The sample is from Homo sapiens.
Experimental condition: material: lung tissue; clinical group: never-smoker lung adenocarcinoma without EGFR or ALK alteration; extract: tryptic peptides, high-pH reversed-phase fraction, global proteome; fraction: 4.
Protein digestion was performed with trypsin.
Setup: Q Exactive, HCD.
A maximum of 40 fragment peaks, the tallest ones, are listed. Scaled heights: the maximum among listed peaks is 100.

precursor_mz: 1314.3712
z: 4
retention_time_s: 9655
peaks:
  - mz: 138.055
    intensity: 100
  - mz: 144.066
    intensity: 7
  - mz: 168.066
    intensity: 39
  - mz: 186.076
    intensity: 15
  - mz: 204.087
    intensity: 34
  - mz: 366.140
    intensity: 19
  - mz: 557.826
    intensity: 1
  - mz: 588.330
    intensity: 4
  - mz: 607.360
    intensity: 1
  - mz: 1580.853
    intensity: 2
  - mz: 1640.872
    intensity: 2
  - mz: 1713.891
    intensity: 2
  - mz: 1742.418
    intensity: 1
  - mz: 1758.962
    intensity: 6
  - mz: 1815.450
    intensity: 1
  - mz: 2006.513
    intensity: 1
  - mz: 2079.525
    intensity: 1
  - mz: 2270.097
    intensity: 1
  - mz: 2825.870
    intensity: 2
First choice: no confident match
Measured neutral mass: 5253.456 Da